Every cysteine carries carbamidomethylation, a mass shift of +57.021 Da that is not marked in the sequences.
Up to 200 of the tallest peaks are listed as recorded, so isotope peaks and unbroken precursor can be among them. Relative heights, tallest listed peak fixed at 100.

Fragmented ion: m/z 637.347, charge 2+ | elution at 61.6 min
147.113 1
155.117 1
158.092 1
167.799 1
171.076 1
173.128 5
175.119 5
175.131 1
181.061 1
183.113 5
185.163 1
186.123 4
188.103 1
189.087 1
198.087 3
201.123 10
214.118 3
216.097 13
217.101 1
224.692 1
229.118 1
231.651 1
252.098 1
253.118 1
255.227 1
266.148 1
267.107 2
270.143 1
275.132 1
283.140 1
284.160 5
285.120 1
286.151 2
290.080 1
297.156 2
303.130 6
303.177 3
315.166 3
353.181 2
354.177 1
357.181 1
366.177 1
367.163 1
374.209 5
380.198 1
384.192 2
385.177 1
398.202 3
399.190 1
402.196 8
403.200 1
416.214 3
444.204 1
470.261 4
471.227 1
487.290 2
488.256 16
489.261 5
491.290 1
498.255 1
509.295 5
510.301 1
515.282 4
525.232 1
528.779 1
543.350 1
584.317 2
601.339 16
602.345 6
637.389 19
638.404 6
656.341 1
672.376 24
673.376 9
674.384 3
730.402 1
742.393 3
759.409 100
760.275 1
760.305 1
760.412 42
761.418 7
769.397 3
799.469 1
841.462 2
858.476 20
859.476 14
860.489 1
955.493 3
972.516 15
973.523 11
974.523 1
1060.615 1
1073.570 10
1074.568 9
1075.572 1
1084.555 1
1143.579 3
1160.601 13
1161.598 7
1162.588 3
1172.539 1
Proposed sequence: ISTNVSAINAQR
Posterior probability: 99%
PTMs: none
Elemental formula: C52H92N18O19
Neutral mass: 1272.679 Da
Order taken from the database: none
Ions assigned: y1-17 = 158.092, ST-18 internal = 171.076, a2 = 173.128, y1 = 175.119, b2-18 = 183.113, NV-28 internal = 186.123, TN-28 internal = 188.103, ST internal = 189.087, TN-18 internal = 198.087, b2 = 201.123, NV internal = 214.118, TN internal = 216.097, TN internal isotope = 217.101, b3-18 = 284.160, STN-18 internal = 285.120, y2-17 = 286.151, TNV-18 internal = 297.156, STN internal = 303.130, y2 = 303.177, TNV internal = 315.166, y3 = 374.209, b4-18 = 398.202, b4-17 = 399.190, STNV internal = 402.196, STNV internal isotope = 403.200, b4 = 416.214, y4-17 = 471.227, y4 = 488.256, y4 isotope = 489.261, b5-17 = 498.255, b5 = 515.282, y10-17^2+ = 528.779, y5-17 = 584.317, y5 = 601.339, y5 isotope = 602.345, y6 = 672.376, y6 isotope = 673.376, y6 2nd isotope = 674.384, y7 = 759.409, y7 isotope = 760.412, y7 2nd isotope = 761.418, y8 = 858.476, y8 isotope = 859.476, y9-17 = 955.493, y9 = 972.516, y9 isotope = 973.523, y9 2nd isotope = 974.523, y10 = 1073.570, y10 isotope = 1074.568, y10 2nd isotope = 1075.572, y11-17 = 1143.579, y11 = 1160.601, y11 isotope = 1161.598

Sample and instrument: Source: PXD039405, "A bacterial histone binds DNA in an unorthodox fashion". Sample details: organism: Bdellovibrio bacteriovorus; material: cells; extract: whole cell extract; method: Q Exactive, HCD, 120 min gradient. The protein sample was treated with trypsin for digestion. Fragment ions were generated by HCD.